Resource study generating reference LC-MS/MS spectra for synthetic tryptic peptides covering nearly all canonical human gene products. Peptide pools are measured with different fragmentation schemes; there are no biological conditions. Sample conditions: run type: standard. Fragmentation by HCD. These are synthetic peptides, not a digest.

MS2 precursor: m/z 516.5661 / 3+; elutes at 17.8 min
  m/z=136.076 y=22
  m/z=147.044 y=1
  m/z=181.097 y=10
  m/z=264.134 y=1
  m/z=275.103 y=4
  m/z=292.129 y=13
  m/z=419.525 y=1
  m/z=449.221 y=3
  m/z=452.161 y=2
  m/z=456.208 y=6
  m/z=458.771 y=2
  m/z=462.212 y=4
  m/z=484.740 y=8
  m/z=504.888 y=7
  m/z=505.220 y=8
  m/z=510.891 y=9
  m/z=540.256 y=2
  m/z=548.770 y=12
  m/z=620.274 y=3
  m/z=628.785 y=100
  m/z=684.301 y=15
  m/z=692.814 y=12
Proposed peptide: YQC[Carbamidomethyl]QAC[Carbamidomethyl]ARTFSR (0.90)
Formula: C63H98N22O20S2
Theoretical neutral mass: 1546.6769 Da
Error: -0.3 ppm
Observed mass: 1546.676 Da
Labelled peaks:
mz,ion
449.22,y7²⁺
484.74,y8²⁺
548.77,y9²⁺
628.79,y10²⁺
419.53,y10³⁺
692.81,y11²⁺
462.21,y11³⁺
292.13,b2
452.16,b3
540.26,y9-NH3²⁺
620.27,y10-NH3²⁺
684.30,y11-NH3²⁺
275.10,b2-NH3
264.13,a2
510.89,prec-NH3³⁺
136.08,Y immonium